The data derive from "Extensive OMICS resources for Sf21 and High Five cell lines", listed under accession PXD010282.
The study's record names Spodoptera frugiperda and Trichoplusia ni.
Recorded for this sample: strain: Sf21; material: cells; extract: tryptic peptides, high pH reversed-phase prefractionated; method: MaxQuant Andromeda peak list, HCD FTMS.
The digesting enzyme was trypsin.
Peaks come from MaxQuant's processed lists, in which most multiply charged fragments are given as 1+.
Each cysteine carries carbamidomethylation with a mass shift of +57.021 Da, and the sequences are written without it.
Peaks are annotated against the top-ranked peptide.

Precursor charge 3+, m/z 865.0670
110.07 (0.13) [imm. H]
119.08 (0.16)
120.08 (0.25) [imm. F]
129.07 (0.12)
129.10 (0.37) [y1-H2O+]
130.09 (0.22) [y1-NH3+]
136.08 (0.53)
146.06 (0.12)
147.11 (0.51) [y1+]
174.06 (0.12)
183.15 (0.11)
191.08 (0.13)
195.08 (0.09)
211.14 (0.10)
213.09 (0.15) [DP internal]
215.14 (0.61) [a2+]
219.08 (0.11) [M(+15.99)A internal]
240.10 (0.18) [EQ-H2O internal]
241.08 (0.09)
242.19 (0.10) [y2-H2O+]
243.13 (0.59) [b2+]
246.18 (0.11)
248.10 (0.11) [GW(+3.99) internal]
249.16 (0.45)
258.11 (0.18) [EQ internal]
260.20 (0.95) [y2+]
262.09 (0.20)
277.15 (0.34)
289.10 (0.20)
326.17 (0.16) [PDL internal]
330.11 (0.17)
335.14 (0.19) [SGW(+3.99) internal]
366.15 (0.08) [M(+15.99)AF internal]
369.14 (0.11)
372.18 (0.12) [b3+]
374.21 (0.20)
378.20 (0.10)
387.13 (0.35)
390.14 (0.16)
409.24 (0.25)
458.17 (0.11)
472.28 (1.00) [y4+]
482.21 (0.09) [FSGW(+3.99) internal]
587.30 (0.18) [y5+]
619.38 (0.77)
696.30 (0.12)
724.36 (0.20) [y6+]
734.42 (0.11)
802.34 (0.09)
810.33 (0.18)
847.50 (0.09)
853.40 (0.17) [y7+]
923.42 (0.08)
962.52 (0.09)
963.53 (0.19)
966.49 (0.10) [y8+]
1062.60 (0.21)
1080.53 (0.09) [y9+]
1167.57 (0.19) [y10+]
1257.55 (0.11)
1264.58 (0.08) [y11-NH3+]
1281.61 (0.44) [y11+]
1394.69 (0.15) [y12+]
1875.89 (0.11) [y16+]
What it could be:
1. LEEQM(+15.99)AFSGW(+3.99)INSNLEHDPDLK | 0.85
Mods: oxidation on M5 and oxidation to kynurenine on W10
Formula: C112H169N29O40S
Calculated monoisotopic mass: 2592.1802 Da
Explained intensity: 55%
Cleavages seen: 14 of 21
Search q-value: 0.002
Stretches of unproven order: L1-E2, Q4-A6, F7-W10, P19-D20